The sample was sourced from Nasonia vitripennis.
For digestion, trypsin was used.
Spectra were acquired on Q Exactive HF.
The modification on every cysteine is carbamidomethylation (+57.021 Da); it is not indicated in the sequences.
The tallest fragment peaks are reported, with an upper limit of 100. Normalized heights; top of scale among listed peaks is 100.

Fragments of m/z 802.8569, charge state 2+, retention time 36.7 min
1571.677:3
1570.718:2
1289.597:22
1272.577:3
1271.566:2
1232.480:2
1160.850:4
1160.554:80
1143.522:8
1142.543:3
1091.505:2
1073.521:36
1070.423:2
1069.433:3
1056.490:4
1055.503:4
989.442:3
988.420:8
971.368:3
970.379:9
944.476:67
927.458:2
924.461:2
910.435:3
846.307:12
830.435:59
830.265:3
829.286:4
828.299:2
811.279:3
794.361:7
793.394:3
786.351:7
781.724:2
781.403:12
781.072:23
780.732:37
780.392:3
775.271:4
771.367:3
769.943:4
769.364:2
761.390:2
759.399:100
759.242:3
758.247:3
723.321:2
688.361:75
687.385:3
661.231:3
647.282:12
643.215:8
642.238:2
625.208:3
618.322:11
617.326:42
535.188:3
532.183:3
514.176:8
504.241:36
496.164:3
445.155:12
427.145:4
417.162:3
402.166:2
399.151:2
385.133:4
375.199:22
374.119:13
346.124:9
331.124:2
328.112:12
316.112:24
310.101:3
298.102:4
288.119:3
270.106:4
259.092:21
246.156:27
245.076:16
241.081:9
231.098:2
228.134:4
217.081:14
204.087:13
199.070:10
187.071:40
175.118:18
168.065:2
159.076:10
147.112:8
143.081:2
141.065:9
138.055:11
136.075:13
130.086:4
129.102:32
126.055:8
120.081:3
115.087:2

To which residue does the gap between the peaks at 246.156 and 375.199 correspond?
The distance between the peaks is 129.043, which fits the residue mass of glutamate (E), 129.043.

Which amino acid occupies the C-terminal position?
It is arginine (R).

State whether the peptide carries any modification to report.
No modification to report.

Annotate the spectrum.
175.118 y1+ +R, 246.156 y2+ +A, 375.199 y3+ +E, 504.241 y4+ +E, 617.326 y5+ +L, 688.361 y6+ +A, 759.399 y7+ +A, 830.435 y8+ +A, 944.476 y9+ +N, 1073.521 y10+ +E, 1160.554 y11+ +S, 1289.597 y12+ +E, 187.071 b2+ +AD, 316.112 b3+ +E, 445.155 b4+ +E, 532.183 b5+ +S, 661.231 b6+ +E, 775.271 b7+ +N, 846.307 b8+ +A, 927.458 y9-NH3+, 1055.503 y10-H2O+, 1056.490 y10-NH3+, 1142.543 y11-H2O+, 1143.522 y11-NH3+, 1272.577 y12-NH3+, 298.102 b3-H2O+, 427.145 b4-H2O+, 514.176 b5-H2O+, 643.215 b6-H2O+, 758.247 b7-NH3+, 828.299 b8-H2O+, 829.286 b8-NH3+, 970.379 b10-H2O+, 971.368 b10-NH3+, 159.076 a2+, 288.119 a3+, 417.162 a4+, 115.087 int. AA-CO, 143.081 int. AA, 199.070 int. ES-H2O, 217.081 int. ES, 231.098 int. EE-CO, 241.081 int. EE-H2O, 245.076 int. DE, 259.092 int. EE, 328.112 int. EES-H2O, 331.124 int. SEN, 346.124 int. EES, 374.119 int. DEE

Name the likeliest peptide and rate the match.
ADEESENAAALEEAR (99%)

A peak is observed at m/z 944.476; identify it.
That peak, m/z 944.476, is y9+: the last 9 residues (NAAALEEAR), charge 1+.

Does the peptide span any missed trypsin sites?
Count: 0.

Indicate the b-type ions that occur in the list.
b2, b3, b4, b5, b6, b7 and b8.

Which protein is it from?
Myosin heavy chain, non-muscle (A0A7M7PWB7), residues 1391 to 1405 (shared; other genes: 3).